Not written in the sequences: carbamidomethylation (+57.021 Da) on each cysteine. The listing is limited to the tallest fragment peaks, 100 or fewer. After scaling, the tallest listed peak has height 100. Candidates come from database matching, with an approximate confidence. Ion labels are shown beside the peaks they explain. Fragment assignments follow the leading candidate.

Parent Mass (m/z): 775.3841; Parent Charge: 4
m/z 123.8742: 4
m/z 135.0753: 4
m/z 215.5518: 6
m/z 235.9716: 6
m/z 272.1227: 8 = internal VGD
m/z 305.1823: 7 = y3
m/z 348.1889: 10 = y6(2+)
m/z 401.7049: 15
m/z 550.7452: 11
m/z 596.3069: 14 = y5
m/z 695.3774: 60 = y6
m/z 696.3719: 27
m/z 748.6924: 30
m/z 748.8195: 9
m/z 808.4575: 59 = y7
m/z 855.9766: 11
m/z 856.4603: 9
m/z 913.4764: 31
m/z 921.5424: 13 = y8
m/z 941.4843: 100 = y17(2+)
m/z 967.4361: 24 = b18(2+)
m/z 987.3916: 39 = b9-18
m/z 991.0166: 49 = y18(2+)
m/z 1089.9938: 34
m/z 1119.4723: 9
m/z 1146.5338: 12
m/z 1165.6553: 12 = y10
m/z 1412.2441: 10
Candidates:
1. ISQSEDEESIVGDGETKEPFLLVQYSAK | very likely
PTMs: none
Error: +3.0 ppm
Matched intensity: 63%
Organism: Homo sapiens
Precursor neutral mass: 3097.507 Da
Order taken from the database: I1-I10, G12-E18, P19-F20, Q24-Y25, S26-K28

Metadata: Sample organism: Homo sapiens. Digestion protease: trypsin. Peptides were fragmented with HCD.